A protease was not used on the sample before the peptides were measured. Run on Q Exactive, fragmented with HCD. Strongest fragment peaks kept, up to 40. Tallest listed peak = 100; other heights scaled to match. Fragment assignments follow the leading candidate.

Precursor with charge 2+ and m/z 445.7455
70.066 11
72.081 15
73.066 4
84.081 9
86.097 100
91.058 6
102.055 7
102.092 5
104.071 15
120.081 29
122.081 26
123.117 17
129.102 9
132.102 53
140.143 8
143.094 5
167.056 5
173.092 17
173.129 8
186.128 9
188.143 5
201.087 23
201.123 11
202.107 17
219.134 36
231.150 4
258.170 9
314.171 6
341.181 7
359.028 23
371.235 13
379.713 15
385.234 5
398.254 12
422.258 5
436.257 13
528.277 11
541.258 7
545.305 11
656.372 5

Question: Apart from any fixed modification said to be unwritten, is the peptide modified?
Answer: Negative.

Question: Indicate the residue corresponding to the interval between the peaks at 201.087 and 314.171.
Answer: Observed 113.084, residue mass 113.084, matched to leucine or isoleucine (L/I).

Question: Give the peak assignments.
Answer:
y1 +L 132.102
y2 +S 219.134
b2 +AE 201.087
b3 +L 314.171
y2-H2O 201.123
b6-H2O 541.258
a2 173.092
imm L/I 86.097
imm E 102.055

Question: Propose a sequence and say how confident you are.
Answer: AELSGTLSL
Match probability: 95%